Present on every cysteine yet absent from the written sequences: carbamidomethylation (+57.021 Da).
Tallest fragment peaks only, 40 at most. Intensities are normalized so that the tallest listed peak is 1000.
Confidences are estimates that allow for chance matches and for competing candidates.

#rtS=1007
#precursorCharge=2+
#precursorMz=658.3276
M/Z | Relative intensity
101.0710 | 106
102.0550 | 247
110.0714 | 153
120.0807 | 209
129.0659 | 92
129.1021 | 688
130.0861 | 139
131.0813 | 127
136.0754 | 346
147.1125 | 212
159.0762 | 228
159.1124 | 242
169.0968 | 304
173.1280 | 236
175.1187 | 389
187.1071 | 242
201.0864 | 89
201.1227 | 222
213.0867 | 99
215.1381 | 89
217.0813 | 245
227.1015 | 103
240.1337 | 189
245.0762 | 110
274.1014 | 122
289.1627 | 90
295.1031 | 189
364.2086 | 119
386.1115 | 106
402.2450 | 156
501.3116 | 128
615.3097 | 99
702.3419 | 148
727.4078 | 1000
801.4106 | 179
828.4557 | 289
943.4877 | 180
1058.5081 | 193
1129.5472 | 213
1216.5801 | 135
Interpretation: VSADDTPEVLNR
Conf.: 99%
Next best: none found
Mods: none; Calculated mass: 1314.6416 Da; Precursor mass error: -0.7 ppm; Explained intensity: 58%; Protein: Phosphatidate cytidylyltransferase 2 (CDS2, O95674); Organism: Homo sapiens; Measured neutral mass: 1314.641 Da
Assignments: 175.1187 -> y1 | 289.1627 -> y2 | 402.2450 -> y3 | 501.3116 -> y4 | 727.4078 -> y6 | 364.2086 -> y6^2 | 828.4557 -> y7 | 943.4877 -> y8 | 1058.5081 -> y9 | 1129.5472 -> y10 | 1216.5801 -> y11 | 187.1071 -> b2 | 169.0968 -> b2-H2O | 240.1337 -> b3-H2O | 159.1124 -> a2 | 131.0813 -> internal SA-CO | 159.0762 -> internal SA | 217.0813 -> internal DT | 227.1015 -> internal PE | 274.1014 -> internal SAD | 102.0550 -> E immonium

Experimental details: The material is from Homo sapiens. Sample details: run type: fraction series; material: post-mortem brain tissue; clinical group: dementia; fraction: ERLIC fraction 12. MS/MS fragmentation: HCD.